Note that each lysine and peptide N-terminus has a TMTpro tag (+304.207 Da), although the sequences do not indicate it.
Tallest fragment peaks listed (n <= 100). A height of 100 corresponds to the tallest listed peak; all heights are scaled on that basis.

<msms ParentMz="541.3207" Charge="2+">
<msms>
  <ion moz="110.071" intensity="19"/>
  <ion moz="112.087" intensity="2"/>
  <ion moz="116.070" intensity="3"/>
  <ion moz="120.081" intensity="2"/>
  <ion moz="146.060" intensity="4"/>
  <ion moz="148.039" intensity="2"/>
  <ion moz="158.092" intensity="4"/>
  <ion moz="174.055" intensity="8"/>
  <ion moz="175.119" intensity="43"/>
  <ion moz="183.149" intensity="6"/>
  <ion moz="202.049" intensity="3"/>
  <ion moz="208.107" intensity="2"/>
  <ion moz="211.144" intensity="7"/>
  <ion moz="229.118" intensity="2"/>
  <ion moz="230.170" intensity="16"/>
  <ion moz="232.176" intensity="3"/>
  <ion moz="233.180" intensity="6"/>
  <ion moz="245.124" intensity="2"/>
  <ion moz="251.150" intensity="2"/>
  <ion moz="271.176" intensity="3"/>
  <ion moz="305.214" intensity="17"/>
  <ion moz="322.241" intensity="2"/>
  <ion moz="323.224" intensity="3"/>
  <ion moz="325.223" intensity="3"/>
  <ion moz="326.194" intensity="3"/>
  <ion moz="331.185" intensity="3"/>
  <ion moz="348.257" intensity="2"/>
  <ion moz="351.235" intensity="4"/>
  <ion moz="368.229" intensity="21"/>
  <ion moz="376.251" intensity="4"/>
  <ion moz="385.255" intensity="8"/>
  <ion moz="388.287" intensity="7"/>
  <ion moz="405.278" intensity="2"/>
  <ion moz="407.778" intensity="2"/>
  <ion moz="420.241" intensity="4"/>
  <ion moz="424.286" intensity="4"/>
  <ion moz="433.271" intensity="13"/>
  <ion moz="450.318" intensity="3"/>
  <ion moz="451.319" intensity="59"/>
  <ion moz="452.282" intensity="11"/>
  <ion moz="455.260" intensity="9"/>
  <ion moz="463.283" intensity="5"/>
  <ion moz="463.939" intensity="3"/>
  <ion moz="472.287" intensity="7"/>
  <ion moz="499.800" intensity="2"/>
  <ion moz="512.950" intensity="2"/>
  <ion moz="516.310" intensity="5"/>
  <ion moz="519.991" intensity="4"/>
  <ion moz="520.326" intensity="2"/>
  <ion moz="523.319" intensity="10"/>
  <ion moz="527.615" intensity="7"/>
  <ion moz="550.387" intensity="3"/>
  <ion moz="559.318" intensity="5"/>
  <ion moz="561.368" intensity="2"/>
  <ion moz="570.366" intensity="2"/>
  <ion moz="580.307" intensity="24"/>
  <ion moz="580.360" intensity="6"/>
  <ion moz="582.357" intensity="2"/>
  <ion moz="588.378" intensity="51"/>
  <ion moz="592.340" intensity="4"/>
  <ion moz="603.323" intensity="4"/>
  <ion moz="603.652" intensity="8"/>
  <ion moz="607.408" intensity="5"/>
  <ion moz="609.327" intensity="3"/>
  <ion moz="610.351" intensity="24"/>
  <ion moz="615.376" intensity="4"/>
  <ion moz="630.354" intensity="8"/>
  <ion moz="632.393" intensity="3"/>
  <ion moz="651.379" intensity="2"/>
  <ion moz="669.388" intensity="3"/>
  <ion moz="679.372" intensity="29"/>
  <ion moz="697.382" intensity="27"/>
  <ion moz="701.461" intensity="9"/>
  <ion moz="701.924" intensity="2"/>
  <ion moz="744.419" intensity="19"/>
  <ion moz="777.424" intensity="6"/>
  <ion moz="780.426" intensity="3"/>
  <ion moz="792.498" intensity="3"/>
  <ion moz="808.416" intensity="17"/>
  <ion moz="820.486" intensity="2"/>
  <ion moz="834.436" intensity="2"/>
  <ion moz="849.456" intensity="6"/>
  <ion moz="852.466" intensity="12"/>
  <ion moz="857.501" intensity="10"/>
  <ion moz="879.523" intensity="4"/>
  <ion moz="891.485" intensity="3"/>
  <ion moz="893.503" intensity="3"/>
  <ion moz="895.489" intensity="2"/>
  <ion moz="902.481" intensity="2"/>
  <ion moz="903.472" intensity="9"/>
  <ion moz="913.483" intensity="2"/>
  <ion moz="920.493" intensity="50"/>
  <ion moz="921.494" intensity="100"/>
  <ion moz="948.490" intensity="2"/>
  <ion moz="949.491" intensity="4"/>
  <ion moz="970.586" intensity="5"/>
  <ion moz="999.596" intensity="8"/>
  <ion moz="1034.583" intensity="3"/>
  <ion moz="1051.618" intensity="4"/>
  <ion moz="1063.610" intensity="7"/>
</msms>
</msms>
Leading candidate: FASSPLR
Estimated probability: 0.98
Modifications: only the fixed ones; Formula: C43[13C]7H81N11[15N]2O13; Theoretical neutral mass: 1080.6252 Da; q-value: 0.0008; Organism: Mus musculus; Observed mass: 1080.627 Da
Annotation: 112.09 = immonium R-17, 120.08 = immonium F, 158.09 = y1-17, 175.12 = y1, 271.18 = y2-17, 305.21 = cleaved tag, 368.23 = y3-17, 385.26 = y3, 424.29 = a1, 452.28 = b1, 455.26 = y4-17, 472.29 = y4, 523.32 = b2, 559.32 = y5, 582.36 = a3, 592.34 = b3-18, 610.35 = b3, 630.35 = y6, 669.39 = a4, 679.37 = b4-18, 697.38 = b4

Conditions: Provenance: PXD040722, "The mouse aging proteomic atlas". The analysed material came from Mus musculus. Sample details: strain: C57BL/6J; genotype: wild type; mixed in run: ages 6, 15, 24 and 30 months. Enzyme used for proteolysis: trypsin. Source instrument: Orbitrap Fusion Lumos.